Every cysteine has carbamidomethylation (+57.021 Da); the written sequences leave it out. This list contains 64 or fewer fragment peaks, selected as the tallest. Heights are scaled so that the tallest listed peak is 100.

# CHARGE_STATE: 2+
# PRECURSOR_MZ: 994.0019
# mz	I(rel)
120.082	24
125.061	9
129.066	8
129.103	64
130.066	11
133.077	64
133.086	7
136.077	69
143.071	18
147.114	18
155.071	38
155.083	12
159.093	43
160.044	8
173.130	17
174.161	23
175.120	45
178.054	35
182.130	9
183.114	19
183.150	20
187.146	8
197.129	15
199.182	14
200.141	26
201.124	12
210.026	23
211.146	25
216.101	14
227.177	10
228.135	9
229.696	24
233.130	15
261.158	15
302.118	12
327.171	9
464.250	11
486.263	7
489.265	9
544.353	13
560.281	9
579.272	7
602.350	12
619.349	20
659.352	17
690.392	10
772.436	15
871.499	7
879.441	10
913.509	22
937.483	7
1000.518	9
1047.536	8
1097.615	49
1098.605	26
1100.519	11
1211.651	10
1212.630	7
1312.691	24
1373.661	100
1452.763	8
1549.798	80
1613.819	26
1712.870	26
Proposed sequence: IPYPGM(ox)TNPEVIQNLER
Reliability: confident
Competing matches: none found
Mods: oxidation on M6; Formula: C87H139N23O28S; Mass error: +0.6 ppm; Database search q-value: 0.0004; Measured neutral mass: 1985.989 Da; Stretches of unproven order: P4-M6, P9-E10, Q13-E16
Fragment ions: y1 = 175.120, y5 = 659.352, y6 = 772.436, y7 = 871.499, y9 = 1097.615, y10 = 1211.651, y11 = 1312.691, y14 = 1613.819, y16^2 = 937.483, b2 = 211.146, y13-CH4SO = 1452.763, y15-CH4SO = 1712.870, a2 = 183.150, internal PGM(ox) = 302.118, Y immonium = 136.077

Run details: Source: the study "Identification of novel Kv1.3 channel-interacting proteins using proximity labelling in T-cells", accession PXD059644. Taxon: Homo sapiens. Recorded for this sample: strain: Jurkat clone E6-1; material: cells; medium: RPMI-1640 with 10% FBS. The enzyme used for digestion was trypsin. The instrument was Q Exactive. Fragment peaks have been charge-reduced to 1+ wherever their charge could be determined.